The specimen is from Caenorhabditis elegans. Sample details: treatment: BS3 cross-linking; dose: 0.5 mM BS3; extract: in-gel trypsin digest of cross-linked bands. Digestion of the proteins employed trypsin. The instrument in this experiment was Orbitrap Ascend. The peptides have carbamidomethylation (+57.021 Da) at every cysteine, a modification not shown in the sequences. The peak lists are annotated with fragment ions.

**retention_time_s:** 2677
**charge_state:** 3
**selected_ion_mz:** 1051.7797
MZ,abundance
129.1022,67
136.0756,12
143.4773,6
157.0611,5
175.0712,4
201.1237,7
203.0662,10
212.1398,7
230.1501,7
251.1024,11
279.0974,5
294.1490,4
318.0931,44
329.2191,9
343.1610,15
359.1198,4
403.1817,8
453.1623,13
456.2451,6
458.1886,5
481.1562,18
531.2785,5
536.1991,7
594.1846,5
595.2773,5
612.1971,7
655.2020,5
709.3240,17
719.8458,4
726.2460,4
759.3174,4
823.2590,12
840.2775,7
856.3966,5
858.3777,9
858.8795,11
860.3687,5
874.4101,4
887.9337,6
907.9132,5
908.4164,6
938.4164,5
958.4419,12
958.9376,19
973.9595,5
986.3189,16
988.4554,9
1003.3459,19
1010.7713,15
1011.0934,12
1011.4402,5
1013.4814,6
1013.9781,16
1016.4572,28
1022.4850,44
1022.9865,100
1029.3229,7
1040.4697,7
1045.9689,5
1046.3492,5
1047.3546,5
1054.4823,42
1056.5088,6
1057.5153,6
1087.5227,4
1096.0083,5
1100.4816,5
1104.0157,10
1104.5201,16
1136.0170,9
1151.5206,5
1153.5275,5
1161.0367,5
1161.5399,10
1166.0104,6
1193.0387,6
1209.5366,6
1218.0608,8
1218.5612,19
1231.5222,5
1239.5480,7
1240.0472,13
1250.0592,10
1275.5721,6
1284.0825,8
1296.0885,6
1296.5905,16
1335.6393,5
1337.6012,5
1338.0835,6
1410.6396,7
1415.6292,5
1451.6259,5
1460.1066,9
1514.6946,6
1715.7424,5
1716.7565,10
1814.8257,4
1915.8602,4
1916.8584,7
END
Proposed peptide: not identified